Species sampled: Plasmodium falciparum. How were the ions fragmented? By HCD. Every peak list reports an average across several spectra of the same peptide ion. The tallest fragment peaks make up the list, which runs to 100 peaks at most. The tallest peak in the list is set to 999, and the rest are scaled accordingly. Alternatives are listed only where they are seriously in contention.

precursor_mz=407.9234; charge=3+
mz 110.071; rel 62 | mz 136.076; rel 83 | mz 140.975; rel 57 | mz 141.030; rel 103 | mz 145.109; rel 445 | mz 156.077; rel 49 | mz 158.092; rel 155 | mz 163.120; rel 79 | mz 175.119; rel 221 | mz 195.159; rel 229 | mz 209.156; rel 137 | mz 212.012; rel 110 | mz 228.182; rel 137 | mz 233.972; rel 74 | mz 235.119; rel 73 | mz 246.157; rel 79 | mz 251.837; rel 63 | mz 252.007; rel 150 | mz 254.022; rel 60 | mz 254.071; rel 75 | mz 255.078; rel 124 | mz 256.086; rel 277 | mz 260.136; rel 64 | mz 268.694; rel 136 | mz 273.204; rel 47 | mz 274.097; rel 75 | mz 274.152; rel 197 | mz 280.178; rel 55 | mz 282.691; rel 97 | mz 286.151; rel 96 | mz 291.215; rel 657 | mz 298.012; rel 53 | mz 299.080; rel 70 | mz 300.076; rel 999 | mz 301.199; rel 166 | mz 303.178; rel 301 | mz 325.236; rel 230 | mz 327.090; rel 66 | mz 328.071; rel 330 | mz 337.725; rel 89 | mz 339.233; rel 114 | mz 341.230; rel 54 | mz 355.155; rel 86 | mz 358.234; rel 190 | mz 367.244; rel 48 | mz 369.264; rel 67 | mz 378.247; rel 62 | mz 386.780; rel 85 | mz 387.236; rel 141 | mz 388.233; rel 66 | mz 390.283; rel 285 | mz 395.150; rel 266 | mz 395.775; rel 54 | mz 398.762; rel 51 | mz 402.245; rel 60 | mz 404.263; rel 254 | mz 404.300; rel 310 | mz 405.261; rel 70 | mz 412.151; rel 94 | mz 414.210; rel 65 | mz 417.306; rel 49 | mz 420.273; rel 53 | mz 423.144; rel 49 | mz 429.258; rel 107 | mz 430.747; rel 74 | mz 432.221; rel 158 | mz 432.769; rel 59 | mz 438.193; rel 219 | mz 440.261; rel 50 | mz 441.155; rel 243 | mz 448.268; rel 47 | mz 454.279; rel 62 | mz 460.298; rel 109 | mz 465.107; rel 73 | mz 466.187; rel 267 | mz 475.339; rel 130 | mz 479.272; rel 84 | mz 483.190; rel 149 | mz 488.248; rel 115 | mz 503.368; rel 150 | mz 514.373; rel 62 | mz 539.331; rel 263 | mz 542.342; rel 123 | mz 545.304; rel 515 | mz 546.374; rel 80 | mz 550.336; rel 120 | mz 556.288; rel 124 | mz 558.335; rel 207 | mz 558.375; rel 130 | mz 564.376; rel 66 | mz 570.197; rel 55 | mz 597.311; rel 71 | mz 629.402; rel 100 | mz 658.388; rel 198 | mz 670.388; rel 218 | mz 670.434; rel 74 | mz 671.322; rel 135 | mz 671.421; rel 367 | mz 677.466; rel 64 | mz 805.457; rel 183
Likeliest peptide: [+144.1021]-K[+144.1021]FLLEQR, almost certain, 99%
Chemical formula: C51[13C]6H96N14[15N]2O13
Peak assignments: 145.109 intact tag | 158.092 y_1-NH3 | 175.119 y_1 | 209.156 b_1++ | 282.691 b_2++ | 286.151 y_2-NH3 | 303.178 y_2 | 339.233 b_3++ | 395.775 b_4++ | 402.245 parent-NH3+++ | 414.210 y_3-H2O | 417.306 b_1 | 432.221 y_3 | 460.298 b_5++ | 545.304 y_4 | 564.376 b_2 | 658.388 y_5 | 677.466 b_3 | 805.457 y_6